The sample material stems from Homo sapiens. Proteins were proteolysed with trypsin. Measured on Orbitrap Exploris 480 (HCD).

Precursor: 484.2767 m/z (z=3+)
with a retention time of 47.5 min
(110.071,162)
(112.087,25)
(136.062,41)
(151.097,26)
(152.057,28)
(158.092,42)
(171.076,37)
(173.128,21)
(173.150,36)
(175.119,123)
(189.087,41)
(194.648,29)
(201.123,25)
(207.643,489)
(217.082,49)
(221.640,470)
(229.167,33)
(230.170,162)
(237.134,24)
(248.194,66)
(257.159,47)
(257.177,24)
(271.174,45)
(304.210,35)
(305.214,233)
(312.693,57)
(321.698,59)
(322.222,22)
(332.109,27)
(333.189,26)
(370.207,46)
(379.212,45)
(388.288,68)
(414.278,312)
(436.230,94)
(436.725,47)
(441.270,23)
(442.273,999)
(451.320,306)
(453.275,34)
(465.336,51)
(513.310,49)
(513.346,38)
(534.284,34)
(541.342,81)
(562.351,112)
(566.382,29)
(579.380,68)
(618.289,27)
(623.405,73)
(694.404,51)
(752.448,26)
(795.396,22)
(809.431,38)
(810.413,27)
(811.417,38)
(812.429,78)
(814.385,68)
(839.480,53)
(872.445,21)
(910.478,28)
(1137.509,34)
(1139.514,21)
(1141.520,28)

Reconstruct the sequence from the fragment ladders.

Precursor neutral mass is 1449.808 Da (m/z 484.2767, charge state 3+).

Start at 19.018 (water plus a proton) and follow the y series from the C-terminus:
y1 451.320: +432.302 = K(+304.21)
y2 579.380: +128.060 = Q
y3 694.404: +115.024 = D
y4 809.431: +115.027 = D
y5 910.478: +101.047 = T
Delta (MH+ - last y): 540.34 = a gap consistent with H + V, after taking off the terminal +304.21

Series: b; read from: N-terminus; start: a proton (1.007):
b1 442.273: +441.266 = H with the terminal +304.21
b2 541.342: +99.069 = V
b ion 872.445: +331.103 = unidentified residues
Final b -> MH+ less water: 560.36 = a gap consistent with K(+304.21) + Q

Match = [+304.2071]-HVTDDQK[+304.2071], mass (calc.) = 1449.807 Da.

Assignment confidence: confident
Marked peaks:
y(1)+	451.320
y(2)+	579.380
y(3)+	694.404
y(4)+	809.431
y(5)+	910.478
b(1)+	442.273
b(1)++	221.640
b(2)+	541.342
b(2)++	271.174
b(3)++	321.698
b(4)++	379.212
b(5)+	872.445
b(5)++	436.725
y(2)-NH3+	562.351
b(3)-H2O++	312.693
b(4)-H2O++	370.207
a(1)+	414.278
a(2)+	513.346
int(VT-CO)	173.128
int(TD-CO)	189.087
int(VT)	201.123
int(TD)	217.082
int(TDD)	332.109
Imm-H	110.071
intact tag	305.214